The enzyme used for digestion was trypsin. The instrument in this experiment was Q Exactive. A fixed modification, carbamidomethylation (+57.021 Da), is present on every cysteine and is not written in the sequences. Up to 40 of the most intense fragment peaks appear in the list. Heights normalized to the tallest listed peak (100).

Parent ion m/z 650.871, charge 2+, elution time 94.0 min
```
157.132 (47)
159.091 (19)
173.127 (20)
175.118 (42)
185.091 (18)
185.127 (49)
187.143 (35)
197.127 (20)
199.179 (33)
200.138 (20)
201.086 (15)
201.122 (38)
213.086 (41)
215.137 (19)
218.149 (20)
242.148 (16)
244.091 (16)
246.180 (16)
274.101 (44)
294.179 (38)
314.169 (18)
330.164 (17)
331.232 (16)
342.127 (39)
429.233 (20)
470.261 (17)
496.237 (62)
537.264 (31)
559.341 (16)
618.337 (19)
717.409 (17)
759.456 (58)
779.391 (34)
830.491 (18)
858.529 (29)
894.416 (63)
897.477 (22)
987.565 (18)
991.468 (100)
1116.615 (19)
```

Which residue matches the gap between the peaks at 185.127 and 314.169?
The match is glutamate (E): gap 129.042, residue mass 129.043.

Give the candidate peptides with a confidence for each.
LAEEVSLEVIAK, 0.99

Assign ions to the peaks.
157.132: a2 | 185.127: b2 | 200.138: y2-H2O | 201.122: y2-NH3 | 218.149: y2 | 314.169: b3 | 330.164: SLE internal | 331.232: y3 | 429.233: EVSL internal | 559.341: y5 | 759.456: y7 | 858.529: y8 | 987.565: y9 | 1116.615: y10

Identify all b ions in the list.
b2 and b3.

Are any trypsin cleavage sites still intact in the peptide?
Zero missed sites.

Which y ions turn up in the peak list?
y2, y3, y5, y7, y8, y9 and y10.

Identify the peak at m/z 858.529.
m/z 858.529 = y8; the last 8 residues (VSLEVIAK), charge 1+.